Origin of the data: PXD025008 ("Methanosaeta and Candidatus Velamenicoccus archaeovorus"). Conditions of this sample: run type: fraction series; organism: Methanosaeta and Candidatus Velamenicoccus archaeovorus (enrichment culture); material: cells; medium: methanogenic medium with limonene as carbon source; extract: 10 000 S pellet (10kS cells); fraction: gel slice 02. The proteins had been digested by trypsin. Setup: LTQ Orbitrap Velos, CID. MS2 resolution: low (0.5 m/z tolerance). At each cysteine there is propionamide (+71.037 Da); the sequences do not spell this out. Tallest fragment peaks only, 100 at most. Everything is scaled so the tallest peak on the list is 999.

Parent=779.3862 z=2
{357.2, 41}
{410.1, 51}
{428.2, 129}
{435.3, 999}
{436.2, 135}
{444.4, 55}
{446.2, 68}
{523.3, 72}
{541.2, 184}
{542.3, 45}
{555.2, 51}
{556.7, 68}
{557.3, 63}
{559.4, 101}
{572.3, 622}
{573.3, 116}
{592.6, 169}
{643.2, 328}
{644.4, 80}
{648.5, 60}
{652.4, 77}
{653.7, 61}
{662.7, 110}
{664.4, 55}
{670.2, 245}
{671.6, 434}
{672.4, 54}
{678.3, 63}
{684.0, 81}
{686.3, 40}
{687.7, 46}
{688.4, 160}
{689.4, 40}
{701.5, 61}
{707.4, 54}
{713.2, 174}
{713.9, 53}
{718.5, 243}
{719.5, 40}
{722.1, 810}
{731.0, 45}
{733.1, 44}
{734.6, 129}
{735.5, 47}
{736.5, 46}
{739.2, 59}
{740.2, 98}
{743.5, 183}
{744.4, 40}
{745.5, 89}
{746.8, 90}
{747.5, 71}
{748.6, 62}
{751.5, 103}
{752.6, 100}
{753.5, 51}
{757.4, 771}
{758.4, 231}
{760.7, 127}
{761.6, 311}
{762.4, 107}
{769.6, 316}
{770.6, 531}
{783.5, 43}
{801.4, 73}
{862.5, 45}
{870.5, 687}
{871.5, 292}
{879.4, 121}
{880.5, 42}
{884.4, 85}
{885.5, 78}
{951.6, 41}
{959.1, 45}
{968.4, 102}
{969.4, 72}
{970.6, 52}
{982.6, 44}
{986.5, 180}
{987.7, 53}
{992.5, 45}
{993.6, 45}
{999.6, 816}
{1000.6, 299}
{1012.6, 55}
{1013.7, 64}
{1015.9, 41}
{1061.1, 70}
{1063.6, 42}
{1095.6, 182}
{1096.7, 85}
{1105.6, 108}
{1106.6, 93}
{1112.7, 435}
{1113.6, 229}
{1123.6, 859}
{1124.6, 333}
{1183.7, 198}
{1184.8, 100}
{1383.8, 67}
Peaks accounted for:
435.3 y3+ +PYR
572.3 y4+ +H
757.4 y6+ +NA
870.5 y7+ +I
999.6 y8+ +E
1112.7 y9+ +L
1183.7 y10+ +A
592.6 y10++
671.6 y12++ +GT
722.1 y13++ +T
446.2 b5+
559.4 b6+ +L
688.4 b7+ +E
801.4 b8+ +I
986.5 b10+ +NA
1123.6 b11+ +H
1383.8 b13+ +PY
555.2 y4-NH3+
982.6 y8-NH3+
357.2 b4-H2O+
428.2 b5-H2O+
541.2 b6-H2O+
783.5 b8-H2O+
968.4 b10-H2O+
1105.6 b11-H2O+
643.2 y5+ or y11++
1095.6 y9-NH3+ or a11+
770.6 prec-H2O++
436.2 y3+ isotope
573.3 y4+ isotope
689.4 b7+ isotope
758.4 y6+ isotope
871.5 y7+ isotope
987.7 b10+ isotope
1000.6 y8+ isotope
1106.6 b11-H2O+ isotope
1113.6 y9+ isotope
1124.6 b11+ isotope
1184.8 y10+ isotope
Proposed sequence: DTGTALEINAHPYR
Reliability: near certain
Modified residues: none
Calculated mass: 1556.7583 Da
Precursor error: -0.3 ppm
Explained intensity: 69%
Observed mass: 1556.758 Da